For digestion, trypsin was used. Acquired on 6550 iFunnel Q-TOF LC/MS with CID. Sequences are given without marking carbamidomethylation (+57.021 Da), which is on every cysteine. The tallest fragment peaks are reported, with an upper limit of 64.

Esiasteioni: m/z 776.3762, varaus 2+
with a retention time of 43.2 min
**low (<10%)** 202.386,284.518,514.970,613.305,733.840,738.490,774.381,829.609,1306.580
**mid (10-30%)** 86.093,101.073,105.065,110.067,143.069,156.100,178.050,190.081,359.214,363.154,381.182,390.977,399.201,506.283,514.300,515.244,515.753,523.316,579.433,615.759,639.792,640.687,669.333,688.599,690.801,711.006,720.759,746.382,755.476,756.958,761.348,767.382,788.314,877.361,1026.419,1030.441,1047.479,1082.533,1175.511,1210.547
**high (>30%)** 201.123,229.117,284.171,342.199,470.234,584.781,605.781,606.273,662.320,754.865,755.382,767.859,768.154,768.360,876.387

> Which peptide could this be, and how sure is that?
DLLYK[+43.0058]DYQADHK (90%)

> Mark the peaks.
284.171 [y2], 399.201 [y3], 470.234 [y4], 761.348 [y6], 381.182 [y6(2+)], 876.387 [y7], 1047.479 [y8], 1210.547 [y9], 605.781 [y9(2+)], 662.320 [y10(2+)], 229.117 [b2], 342.199 [b3], 1082.533 [b8], 1030.441 [y8-NH3], 515.244 [y8-H2O(2+)], 774.381 [b6-NH3], 201.123 [a2], 767.382 [precursor-H2O(2+)], 767.859 [precursor-NH3(2+)], 768.360 [precursor-NH3(2+) 13C]

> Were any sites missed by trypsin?
No missed sites.

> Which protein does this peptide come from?
Mitochondrial outer membrane protein porin of 36 kDa (L484_021090, W9R9M3, Morus notabilis), residues 17 to 28.